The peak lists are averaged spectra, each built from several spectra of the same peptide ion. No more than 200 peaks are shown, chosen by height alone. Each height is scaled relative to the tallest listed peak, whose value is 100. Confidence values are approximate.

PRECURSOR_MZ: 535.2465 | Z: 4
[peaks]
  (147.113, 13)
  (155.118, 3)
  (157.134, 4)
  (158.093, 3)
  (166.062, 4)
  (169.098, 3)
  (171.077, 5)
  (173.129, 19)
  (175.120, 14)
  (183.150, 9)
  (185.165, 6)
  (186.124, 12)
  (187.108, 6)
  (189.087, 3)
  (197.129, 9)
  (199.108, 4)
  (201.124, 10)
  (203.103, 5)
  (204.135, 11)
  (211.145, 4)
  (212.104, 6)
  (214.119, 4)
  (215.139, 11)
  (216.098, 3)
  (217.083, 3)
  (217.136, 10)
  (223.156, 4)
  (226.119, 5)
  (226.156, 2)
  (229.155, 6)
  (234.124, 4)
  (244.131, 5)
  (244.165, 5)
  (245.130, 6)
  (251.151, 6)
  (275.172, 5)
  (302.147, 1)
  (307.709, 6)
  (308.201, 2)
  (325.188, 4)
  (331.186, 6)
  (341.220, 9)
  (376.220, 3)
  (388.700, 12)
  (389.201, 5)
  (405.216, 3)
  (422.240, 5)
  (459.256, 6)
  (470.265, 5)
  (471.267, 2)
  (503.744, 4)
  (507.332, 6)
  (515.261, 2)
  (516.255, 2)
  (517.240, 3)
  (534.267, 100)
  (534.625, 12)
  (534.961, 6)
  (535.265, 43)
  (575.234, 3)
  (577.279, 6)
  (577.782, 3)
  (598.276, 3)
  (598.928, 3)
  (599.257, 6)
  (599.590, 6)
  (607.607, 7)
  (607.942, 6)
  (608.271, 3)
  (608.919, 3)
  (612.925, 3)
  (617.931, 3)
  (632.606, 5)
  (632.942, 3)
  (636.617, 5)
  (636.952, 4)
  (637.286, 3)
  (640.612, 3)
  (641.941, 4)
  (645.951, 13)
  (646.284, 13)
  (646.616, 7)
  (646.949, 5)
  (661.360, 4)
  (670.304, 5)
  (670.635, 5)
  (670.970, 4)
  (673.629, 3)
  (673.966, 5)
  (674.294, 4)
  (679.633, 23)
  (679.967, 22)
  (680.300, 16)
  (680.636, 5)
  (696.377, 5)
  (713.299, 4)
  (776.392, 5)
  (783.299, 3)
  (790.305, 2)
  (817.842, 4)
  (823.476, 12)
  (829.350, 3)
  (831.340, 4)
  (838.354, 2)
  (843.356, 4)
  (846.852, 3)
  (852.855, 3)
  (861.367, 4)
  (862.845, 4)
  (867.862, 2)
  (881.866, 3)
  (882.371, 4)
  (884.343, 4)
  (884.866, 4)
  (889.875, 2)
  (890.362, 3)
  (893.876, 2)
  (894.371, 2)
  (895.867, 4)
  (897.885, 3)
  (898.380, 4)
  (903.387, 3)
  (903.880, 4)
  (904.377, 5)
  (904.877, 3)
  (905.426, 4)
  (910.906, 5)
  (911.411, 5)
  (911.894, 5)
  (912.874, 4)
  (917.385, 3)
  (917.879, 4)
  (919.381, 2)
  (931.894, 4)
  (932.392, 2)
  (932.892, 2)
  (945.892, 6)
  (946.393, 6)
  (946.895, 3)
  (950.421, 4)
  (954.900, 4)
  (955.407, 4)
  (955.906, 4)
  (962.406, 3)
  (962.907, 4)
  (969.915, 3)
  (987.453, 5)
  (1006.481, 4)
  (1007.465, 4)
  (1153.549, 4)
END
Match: VTDCGGVLHCFTEDRETAGK
ID confidence: 99%
Theoretical neutral mass: 2136.9568 Da; Matched intensity: 16%; Backbone bonds with an ion: 10 of 19; Order not shown by the fragments: V1-T2, D3-C10, R15-E16
Annotated peaks: {"147.11": "y1", "173.13": "a2", "186.12": "y2-H2O", "187.11": "y2-NH3", "201.12": "b2", "204.14": "y2", "214.12": "int(GGV)", "244.13": "y5-H2O^2", "275.17": "y3", "331.19": "y6^2", "376.22": "y4", "388.70": "y7^2", "389.20": "y7^2+i", "503.74": "y9^2", "577.28": "y10^2", "577.78": "y10^2+i", "661.36": "y6", "776.39": "y7", "905.43": "y8", "1006.48": "y9", "1153.55": "y10"}

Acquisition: Sample species: Escherichia coli. Note that fragmentation was by HCD.